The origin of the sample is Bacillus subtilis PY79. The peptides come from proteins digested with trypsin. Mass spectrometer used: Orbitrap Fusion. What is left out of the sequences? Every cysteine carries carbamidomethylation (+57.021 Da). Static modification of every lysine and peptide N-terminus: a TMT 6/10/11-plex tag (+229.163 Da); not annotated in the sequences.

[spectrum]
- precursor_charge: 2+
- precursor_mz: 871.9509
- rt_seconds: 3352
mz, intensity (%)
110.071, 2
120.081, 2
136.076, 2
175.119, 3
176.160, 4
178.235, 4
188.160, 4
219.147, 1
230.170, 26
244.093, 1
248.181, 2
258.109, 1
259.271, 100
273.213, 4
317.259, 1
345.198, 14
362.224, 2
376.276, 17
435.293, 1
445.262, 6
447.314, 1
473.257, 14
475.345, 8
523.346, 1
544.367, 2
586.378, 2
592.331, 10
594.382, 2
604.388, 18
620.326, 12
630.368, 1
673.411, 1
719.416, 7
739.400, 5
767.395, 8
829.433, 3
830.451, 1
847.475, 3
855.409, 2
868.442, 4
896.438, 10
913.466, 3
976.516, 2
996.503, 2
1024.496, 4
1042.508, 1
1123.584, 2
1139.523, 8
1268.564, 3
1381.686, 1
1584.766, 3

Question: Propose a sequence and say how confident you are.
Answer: {"DQFFEQN[Deamidated]EVK": 0.99}

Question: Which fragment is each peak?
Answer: {"120.081": "imm(F)", "230.170": "whole tag", "244.093": "internal QN[Deamidated]", "258.109": "internal EQ", "345.198": "b1", "376.276": "y1", "445.262": "a2", "473.257": "b2", "475.345": "y2", "586.378": "y3-H2O", "592.331": "a3", "604.388": "y3", "620.326": "b3", "719.416": "y4", "739.400": "a4", "767.395": "b4", "830.451": "y5-NH3", "847.475": "y5", "868.442": "a5", "896.438": "b5", "976.516": "y6", "996.503": "a6", "1024.496": "b6", "1123.584": "y7", "1139.523": "b7", "1268.564": "b8", "1381.686": "y9-NH3"}